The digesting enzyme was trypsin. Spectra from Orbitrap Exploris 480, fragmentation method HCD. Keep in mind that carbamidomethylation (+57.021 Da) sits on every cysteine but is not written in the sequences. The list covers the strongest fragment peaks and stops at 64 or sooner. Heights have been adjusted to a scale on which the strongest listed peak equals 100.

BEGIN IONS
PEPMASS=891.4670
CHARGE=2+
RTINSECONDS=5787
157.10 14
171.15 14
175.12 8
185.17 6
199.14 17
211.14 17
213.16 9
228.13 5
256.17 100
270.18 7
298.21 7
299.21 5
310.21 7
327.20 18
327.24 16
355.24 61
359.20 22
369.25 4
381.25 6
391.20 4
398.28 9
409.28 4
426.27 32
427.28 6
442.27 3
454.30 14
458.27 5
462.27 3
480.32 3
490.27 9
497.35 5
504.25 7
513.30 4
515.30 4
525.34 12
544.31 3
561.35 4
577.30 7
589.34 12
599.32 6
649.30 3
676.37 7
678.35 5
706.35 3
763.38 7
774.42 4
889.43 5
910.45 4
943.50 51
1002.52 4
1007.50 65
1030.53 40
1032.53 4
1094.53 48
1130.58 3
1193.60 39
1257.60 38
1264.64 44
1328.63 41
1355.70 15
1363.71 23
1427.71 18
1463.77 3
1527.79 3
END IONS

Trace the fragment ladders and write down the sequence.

The precursor appears at m/z 891.4670 with charge 2+; its neutral mass is 1780.919 Da.

Here is the y series, read from the C-terminus and starting from water plus a proton (19.018):
y1 175.12: +156.10 = R
y3 359.20: +184.08 = a mass that would fit P + S
y4 458.27: +99.07 = V
y6 706.35: +248.08 = a mass that would fit M(+15.99) + T
y7 763.38: +57.03 = G
y8 910.45: +147.07 = F
y9 1007.50: +97.05 = P
y10 1094.53: +87.03 = S
y11 1257.60: +163.07 = Y
y12 1328.63: +71.03 = A
y13 1427.71: +99.08 = V
Subtracting the last y ion from MH+: 354.22 = an open gap

b series from the N-terminal end, starting value H+ (1.007):
b? 157.10: +156.09 = a mass that would fit R, or G + V
b? 256.17: +99.07 = V
b? 355.24: +99.07 = V
b? 454.30: +99.06 = V
b? 525.34: +71.04 = A

These singly charged ions give only part of the sequence: [156.09 Da]VVVAYSPFG[248.08 Da]V[184.08 Da]R.

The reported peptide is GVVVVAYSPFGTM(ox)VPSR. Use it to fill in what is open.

GV weighs 156.090, for the gap of 156.09.
TM(ox) weighs 248.083, for the gap of 248.08.
PS weighs 184.085, for the gap of 184.08.
Whole peptide: calculated 1780.918 Da, measured 1780.919.

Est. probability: 0.99
Fragment matches:
* 157.10 = b2
* 171.15 = int VV-CO
* 175.12 = y1
* 199.14 = int VV
* 256.17 = b3
* 270.18 = int VVA
* 298.21 = int VVV
* 327.24 = a4
* 355.24 = b4
* 359.20 = y3
* 369.25 = int VVVA
* 454.30 = b5
* 458.27 = y4
* 497.35 = a6
* 504.25 = y9++
* 525.34 = b6
* 649.30 = int PFGTM(ox)V
* 706.35 = y6
* 763.38 = y7
* 910.45 = y8
* 943.50 = y9-CH4SO
* 1007.50 = y9
* 1030.53 = y10-CH4SO
* 1094.53 = y10
* 1193.60 = y11-CH4SO
* 1257.60 = y11
* 1264.64 = y12-CH4SO
* 1328.63 = y12
* 1363.71 = y13-CH4SO
* 1427.71 = y13